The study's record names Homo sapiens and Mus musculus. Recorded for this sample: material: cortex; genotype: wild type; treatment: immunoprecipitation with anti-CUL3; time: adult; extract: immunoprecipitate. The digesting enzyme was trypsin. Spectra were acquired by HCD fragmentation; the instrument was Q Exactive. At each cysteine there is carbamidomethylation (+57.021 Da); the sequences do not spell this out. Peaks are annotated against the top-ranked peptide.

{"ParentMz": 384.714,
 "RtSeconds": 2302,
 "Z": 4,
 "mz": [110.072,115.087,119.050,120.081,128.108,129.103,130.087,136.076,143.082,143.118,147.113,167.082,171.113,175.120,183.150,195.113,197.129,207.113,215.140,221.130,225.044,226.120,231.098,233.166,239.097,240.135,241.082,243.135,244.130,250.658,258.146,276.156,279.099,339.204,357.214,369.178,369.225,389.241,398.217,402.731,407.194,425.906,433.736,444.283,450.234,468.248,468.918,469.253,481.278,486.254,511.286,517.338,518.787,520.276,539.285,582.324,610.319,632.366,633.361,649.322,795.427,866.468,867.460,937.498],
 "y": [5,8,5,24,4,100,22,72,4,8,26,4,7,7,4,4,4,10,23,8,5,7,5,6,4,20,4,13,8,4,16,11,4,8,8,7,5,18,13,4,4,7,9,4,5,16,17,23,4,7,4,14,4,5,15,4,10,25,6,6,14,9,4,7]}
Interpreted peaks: 147.113 y1, 276.156 y2, 389.241 y3, 517.338 y4, 632.366 y5, 795.427 y6, 398.217 y6++, 866.468 y7, 433.736 y7++, 937.498 y8, 469.253 y8++, 518.787 y9++, 243.135 b2, 129.103 y1-H2O, 130.087 y1-NH3, 258.146 y2-H2O, 250.658 y4-NH3++, 215.140 a2, 115.087 AA-CO internal, 143.082 AA internal, 143.118 VA-CO internal, 171.113 VA internal, 244.130 DK internal, 279.099 YD internal, 339.204 EKV-H2O internal, 357.214 EKV internal, 407.194 YDK internal, 486.254 EEKV internal, 520.276 YDKL internal, 136.076 imm(Y)
Peptide: LEEKVAAYDKLEK
Reliability: 0.99
Competing matches: none
Modified residues: none
Chemical formula: C69H114N16O23
Calculated monoisotopic mass: 1534.8243 Da
Share of listed intensity explained: 66%
Source protein: Myosin-9 (Myh9, Q8VDD5)
Protein positions: 1401-1413